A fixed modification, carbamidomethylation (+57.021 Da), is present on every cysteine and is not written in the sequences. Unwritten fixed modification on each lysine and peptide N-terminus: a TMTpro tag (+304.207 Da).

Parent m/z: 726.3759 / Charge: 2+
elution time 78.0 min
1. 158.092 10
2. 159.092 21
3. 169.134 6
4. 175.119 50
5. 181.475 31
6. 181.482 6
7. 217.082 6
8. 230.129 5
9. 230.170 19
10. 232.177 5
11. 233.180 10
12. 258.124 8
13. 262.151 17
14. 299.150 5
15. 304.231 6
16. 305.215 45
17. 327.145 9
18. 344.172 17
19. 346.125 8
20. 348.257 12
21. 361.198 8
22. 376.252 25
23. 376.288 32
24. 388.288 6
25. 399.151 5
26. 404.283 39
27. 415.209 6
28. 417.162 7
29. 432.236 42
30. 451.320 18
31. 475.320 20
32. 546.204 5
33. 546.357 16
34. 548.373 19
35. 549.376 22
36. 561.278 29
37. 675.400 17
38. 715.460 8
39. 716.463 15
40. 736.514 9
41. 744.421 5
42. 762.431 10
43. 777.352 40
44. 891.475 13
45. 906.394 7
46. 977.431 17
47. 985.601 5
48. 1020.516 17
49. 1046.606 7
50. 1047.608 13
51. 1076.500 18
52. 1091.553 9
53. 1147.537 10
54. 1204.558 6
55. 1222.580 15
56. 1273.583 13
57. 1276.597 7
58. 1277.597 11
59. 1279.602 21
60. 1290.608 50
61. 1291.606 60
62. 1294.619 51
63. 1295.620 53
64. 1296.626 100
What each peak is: 175.119 -> y1 +R; 361.198 -> y2 +W; 432.236 -> y3 +A; 561.278 -> y4 +E; 777.352 -> y6 +SE; 906.394 -> y7 +E; 977.431 -> y8 +A; 1076.500 -> y9 +V; 376.252 -> b1 +A; 475.320 -> b2 +V; 546.357 -> b3 +A; 675.400 -> b4 +E; 762.431 -> b5 +S; 891.475 -> b6 +E; 1020.516 -> b7 +E; 1091.553 -> b8 +A; 158.092 -> y1-NH3; 344.172 -> y2-NH3; 415.209 -> y3-NH3; 744.421 -> b5-H2O; 348.257 -> a1; 346.125 -> ESE internal; 417.162 -> AESE internal; 159.092 -> W immonium; 305.215 -> cleaved tag
Likeliest peptide: AVAESEEAWR
Posterior probability: 0.99
PTMs: only the fixed ones | Calculated monoisotopic mass: 1450.7377 Da | Precursor mass error: -0.3 ppm | Explained intensity: 39% | Backbone bonds with an ion: 9 of 9 | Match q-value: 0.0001 | Protein: Rootletin (Crocc, Q8CJ40) | Residues: 1552-1561 | Taxon: Mus musculus | Residues the ladder does not order: none

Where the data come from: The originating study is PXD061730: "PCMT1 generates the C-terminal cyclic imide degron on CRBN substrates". The study's record names Homo sapiens and Mus musculus. Proteins were digested with trypsin. Mass spectrometer: Orbitrap Eclipse. Fragmentation method: HCD.